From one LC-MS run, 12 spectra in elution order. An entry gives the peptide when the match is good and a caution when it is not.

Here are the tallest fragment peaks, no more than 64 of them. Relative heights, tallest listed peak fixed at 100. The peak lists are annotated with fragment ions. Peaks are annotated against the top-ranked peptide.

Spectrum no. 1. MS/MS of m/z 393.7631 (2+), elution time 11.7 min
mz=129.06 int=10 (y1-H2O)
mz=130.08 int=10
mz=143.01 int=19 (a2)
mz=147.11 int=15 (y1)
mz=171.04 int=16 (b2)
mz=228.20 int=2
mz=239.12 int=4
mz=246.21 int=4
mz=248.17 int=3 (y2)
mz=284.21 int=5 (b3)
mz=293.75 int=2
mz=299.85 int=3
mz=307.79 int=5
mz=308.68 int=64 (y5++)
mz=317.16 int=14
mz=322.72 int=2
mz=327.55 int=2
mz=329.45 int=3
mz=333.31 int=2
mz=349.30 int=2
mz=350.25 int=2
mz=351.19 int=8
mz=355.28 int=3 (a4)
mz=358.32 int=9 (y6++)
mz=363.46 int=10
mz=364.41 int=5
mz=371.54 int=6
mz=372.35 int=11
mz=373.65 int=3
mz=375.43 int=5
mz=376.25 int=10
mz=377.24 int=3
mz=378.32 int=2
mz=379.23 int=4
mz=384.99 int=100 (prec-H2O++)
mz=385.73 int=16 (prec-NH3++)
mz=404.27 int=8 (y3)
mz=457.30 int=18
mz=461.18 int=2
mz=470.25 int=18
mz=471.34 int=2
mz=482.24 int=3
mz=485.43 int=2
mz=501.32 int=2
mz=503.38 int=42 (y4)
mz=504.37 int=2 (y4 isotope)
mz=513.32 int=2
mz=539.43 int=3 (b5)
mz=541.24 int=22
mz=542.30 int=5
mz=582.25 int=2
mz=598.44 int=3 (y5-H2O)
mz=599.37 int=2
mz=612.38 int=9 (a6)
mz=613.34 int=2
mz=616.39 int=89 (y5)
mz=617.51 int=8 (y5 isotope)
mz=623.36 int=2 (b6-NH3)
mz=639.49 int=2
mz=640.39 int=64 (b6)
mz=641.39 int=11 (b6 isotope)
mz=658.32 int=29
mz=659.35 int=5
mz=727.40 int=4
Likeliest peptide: AVIVRTK (prob. 0.95)
Modifications: none | Error: -0.9 ppm | Matched intensity: 67% | From protein: Large ribosomal subunit protein uL14 (rplN, P12875) | Neutral mass: 785.512 Da

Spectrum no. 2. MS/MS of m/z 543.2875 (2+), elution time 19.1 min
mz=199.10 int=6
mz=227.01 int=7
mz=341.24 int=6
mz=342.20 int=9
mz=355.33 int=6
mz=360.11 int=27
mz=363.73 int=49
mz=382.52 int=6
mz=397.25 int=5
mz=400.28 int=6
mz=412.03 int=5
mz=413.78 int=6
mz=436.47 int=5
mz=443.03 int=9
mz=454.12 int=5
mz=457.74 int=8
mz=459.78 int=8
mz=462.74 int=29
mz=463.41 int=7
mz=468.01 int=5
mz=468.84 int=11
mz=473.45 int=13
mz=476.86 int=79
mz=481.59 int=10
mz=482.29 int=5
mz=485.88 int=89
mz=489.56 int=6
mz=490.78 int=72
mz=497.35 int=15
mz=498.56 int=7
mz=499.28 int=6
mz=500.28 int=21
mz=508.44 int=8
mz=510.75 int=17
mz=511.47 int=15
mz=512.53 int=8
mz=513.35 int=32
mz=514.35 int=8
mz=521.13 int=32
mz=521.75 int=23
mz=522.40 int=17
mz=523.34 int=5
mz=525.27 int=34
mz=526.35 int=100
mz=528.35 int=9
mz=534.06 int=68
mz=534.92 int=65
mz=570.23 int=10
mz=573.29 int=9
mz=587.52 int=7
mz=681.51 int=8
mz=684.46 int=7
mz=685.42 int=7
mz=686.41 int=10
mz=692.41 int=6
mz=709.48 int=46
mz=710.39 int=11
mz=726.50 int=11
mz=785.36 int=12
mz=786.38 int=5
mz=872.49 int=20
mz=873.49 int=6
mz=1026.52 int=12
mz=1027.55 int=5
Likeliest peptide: no peptide assigned
Neutral mass: 1084.560 Da

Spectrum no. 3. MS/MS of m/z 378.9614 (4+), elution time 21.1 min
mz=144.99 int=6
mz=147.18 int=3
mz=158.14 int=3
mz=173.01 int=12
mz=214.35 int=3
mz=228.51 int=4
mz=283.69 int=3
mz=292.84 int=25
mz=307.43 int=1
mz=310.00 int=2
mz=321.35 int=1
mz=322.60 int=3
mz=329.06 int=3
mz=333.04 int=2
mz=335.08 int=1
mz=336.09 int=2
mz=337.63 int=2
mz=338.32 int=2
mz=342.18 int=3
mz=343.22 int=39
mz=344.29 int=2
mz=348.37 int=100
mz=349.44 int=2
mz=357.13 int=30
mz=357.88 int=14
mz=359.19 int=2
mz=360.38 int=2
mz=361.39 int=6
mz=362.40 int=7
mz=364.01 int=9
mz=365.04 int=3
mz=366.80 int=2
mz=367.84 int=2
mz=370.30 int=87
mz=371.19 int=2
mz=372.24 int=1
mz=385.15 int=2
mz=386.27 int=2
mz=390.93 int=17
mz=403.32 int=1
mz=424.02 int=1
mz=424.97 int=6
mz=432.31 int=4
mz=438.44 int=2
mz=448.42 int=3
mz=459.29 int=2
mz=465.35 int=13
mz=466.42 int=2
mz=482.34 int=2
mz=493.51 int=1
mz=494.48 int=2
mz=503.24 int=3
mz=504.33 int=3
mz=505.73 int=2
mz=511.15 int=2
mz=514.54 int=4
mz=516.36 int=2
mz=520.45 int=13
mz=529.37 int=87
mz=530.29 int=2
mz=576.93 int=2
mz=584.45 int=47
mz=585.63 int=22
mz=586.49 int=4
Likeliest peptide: no reliable match
Neutral mass: 1511.816 Da

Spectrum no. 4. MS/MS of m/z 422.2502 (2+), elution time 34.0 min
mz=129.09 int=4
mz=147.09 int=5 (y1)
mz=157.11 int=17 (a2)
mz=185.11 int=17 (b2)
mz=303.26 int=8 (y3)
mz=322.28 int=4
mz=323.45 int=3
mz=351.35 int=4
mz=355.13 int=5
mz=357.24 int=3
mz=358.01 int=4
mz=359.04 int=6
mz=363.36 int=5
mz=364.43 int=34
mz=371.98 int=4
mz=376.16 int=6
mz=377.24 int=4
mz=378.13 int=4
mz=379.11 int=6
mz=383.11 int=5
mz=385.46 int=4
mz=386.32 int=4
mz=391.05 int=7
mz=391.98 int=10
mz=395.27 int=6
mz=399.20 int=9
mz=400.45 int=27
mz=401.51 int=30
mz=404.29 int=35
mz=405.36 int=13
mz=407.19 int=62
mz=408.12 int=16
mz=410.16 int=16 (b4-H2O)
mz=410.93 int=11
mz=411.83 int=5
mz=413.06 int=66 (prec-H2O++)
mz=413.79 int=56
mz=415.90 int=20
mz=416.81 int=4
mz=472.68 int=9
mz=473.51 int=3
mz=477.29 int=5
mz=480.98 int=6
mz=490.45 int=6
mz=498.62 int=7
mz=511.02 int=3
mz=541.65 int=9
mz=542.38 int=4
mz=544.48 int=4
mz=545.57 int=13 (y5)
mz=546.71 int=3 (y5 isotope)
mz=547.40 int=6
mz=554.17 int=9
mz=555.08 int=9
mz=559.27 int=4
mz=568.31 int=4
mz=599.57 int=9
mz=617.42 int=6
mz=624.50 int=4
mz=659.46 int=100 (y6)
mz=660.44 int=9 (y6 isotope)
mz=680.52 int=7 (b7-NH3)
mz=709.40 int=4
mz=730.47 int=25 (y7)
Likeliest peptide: LANELGVK (prob. 0.90)
Modifications: none | Error: -0.4 ppm | Matched intensity: 35% | From protein: Isoprenyl transferase (uppS, O31751) | Neutral mass: 842.486 Da

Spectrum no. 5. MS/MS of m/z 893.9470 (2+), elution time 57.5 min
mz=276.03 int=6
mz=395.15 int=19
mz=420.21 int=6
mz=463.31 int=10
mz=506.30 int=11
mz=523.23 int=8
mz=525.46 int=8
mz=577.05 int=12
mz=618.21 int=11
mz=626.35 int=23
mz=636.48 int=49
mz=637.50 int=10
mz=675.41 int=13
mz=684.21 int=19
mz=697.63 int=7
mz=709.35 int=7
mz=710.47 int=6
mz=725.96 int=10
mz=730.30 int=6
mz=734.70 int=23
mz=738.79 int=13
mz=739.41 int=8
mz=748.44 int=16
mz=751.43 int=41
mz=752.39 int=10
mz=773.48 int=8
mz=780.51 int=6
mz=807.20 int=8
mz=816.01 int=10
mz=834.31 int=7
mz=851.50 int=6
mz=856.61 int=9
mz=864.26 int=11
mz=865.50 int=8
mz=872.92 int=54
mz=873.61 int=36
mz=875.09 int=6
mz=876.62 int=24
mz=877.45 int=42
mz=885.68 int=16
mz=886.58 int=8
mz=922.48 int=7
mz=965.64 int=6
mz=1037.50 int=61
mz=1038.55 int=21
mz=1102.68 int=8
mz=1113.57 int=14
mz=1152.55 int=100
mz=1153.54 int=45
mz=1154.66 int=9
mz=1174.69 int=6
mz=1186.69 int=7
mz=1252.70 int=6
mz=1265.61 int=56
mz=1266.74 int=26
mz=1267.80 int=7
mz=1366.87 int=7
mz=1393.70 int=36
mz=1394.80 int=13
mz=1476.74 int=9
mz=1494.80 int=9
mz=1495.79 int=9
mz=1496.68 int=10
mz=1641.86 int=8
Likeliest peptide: unassigned
Neutral mass: 1785.879 Da

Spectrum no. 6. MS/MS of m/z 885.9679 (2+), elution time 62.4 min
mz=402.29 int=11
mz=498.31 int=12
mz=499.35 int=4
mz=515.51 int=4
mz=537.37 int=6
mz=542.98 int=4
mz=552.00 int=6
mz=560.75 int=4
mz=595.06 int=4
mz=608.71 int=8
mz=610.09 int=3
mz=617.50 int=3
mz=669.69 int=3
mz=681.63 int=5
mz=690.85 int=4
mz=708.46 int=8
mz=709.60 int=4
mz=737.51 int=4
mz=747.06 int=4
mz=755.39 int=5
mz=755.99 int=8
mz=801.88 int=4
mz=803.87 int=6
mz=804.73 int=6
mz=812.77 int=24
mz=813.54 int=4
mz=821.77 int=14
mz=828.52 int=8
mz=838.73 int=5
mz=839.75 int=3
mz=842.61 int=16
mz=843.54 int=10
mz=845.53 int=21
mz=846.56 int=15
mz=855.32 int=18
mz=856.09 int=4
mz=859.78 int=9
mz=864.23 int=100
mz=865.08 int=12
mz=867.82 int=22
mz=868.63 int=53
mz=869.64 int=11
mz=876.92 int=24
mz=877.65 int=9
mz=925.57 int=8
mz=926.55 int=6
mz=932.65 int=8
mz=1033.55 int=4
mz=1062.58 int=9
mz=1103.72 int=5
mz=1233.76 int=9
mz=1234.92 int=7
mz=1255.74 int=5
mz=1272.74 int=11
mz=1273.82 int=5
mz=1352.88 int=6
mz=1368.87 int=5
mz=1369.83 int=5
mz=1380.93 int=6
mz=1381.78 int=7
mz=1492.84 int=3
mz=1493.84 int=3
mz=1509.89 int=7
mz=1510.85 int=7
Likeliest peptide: not identified
Neutral mass: 1769.921 Da

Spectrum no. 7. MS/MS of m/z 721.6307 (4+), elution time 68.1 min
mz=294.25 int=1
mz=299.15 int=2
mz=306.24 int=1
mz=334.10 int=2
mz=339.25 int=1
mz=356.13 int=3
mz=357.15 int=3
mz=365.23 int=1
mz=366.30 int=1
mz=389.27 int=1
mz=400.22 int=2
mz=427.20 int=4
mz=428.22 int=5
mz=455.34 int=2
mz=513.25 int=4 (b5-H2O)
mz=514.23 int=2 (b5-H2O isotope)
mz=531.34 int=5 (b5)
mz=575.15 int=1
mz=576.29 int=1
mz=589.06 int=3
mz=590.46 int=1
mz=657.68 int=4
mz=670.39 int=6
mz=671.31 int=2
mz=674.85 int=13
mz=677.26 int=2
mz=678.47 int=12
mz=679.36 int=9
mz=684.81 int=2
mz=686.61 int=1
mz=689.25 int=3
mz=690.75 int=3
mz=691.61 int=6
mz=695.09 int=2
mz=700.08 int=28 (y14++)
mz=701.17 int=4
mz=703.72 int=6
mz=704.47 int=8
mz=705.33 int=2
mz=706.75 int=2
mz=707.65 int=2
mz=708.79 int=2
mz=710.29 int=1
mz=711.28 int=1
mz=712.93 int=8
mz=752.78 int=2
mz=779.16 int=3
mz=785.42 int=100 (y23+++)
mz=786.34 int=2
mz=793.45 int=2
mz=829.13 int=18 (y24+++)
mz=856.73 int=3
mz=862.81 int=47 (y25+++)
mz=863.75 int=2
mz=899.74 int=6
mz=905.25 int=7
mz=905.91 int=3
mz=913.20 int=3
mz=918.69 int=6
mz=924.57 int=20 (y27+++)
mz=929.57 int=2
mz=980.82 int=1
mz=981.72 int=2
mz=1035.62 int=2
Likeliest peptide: IGQTMPTALRETGQGGLAATPTGRELEK (prob. 0.95)
Modifications: none | Error: +0.6 ppm | Matched intensity: 55% | From protein: Probable L-serine dehydratase, alpha chain (sdaAA, O34607) | Neutral mass: 2882.494 Da

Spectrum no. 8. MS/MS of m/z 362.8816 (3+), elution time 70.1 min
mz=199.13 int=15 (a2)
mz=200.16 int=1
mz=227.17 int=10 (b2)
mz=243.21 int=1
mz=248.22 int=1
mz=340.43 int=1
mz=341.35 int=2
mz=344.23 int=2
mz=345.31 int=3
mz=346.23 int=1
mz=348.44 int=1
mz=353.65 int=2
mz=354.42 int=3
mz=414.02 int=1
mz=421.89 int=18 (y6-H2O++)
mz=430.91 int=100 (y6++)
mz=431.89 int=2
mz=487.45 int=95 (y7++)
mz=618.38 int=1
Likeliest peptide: ILELWREK (prob. 0.80)
Neutral mass: 1085.623 Da

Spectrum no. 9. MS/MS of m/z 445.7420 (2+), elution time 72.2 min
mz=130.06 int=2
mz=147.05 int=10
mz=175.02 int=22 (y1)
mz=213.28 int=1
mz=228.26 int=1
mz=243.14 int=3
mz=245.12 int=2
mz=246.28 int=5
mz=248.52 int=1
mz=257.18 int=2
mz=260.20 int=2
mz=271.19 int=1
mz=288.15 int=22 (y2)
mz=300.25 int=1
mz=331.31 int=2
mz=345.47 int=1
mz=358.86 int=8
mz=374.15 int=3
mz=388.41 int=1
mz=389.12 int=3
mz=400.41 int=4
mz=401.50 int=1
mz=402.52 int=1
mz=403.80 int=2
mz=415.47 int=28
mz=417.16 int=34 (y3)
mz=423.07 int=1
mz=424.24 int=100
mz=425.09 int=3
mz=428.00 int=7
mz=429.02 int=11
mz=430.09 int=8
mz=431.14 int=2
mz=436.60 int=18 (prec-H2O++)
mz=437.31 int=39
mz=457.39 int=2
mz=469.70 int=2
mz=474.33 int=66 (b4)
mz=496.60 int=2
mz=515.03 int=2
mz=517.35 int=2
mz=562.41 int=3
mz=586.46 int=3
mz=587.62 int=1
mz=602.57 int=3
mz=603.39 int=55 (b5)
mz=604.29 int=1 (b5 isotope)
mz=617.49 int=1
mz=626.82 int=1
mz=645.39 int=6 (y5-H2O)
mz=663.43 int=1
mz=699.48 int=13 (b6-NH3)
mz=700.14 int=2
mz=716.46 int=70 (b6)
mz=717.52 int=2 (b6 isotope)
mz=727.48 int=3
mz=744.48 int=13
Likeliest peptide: KVMDEIR (prob. 0.45)
Neutral mass: 889.469 Da

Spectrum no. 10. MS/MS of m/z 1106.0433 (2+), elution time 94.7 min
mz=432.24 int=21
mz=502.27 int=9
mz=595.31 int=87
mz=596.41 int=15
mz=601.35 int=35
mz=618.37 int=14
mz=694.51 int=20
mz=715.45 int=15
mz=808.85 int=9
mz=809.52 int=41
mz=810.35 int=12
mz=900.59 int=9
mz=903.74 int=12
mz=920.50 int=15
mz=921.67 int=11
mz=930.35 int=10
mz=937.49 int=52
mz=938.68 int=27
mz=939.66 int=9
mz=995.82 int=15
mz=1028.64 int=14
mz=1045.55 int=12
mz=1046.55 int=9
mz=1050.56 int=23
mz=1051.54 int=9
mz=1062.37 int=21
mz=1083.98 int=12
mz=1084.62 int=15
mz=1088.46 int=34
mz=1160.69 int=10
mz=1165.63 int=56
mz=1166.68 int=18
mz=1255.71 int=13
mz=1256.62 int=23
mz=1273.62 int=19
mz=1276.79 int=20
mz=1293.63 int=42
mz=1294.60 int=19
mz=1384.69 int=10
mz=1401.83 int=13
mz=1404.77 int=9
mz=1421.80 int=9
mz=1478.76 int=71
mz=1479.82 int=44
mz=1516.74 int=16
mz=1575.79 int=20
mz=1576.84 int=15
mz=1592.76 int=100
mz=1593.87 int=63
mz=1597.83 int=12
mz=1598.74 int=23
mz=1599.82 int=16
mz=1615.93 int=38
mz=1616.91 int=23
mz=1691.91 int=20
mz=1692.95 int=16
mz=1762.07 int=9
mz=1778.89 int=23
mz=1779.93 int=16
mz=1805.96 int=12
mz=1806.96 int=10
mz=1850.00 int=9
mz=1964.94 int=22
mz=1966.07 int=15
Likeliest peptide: unidentified
Neutral mass: 2210.072 Da

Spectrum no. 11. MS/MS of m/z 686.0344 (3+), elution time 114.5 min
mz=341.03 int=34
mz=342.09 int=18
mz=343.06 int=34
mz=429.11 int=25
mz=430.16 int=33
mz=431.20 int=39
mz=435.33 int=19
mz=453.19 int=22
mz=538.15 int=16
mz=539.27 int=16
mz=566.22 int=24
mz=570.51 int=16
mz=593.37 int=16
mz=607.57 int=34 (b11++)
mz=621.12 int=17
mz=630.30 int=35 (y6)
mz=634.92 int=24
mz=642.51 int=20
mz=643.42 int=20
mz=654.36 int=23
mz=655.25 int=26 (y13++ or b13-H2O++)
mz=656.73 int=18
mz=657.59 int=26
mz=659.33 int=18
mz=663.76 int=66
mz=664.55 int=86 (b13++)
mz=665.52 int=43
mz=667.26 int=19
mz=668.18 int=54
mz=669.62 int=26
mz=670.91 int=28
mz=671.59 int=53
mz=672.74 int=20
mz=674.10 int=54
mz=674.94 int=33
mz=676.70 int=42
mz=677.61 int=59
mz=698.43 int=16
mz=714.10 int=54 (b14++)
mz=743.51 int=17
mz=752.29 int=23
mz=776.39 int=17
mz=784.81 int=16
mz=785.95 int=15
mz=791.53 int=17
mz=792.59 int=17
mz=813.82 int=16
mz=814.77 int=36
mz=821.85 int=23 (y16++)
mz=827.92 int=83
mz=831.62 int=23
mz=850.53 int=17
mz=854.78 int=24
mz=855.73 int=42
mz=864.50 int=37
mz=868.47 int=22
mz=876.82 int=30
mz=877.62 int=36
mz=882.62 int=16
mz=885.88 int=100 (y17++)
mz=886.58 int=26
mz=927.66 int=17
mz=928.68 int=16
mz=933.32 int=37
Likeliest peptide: DAVKYGLIDHTGGVGQAINK (prob. 0.40)
Neutral mass: 2055.081 Da

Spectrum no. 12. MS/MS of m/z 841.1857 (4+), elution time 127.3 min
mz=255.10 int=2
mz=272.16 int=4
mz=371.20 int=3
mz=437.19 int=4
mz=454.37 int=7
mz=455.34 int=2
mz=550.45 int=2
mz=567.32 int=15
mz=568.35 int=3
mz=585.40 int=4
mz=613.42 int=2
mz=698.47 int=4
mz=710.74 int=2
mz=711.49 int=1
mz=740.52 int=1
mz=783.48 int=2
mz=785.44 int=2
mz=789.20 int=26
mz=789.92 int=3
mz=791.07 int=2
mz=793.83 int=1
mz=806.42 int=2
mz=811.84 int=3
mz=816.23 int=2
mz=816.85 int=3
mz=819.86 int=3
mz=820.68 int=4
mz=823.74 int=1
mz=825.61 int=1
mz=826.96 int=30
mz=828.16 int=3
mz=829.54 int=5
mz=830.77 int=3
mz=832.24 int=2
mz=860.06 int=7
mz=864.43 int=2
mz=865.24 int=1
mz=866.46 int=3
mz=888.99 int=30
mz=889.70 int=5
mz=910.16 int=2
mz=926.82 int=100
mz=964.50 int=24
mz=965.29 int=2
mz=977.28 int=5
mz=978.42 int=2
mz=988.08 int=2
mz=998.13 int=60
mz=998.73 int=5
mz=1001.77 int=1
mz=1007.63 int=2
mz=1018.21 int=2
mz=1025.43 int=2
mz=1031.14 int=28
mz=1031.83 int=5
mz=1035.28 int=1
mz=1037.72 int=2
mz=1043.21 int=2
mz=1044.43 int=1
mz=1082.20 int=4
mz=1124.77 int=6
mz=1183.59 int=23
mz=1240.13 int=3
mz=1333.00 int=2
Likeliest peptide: unassigned
Neutral mass: 3360.714 Da

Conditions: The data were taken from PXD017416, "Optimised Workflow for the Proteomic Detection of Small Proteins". The sample analysed here came from Bacillus subtilis subsp. subtilis str. 168. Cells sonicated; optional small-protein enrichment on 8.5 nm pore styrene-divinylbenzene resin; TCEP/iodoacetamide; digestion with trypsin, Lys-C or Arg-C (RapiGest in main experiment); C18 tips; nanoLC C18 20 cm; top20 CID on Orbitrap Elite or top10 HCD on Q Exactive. Sample conditions: strain: 168 trp+; material: cells; extract: Lys-C digest; method: LTQ Orbitrap Elite, CID. Digestion of the proteins employed trypsin. MS/MS fragmentation: CID. Fragment masses are of low resolution, good to about 0.5 m/z.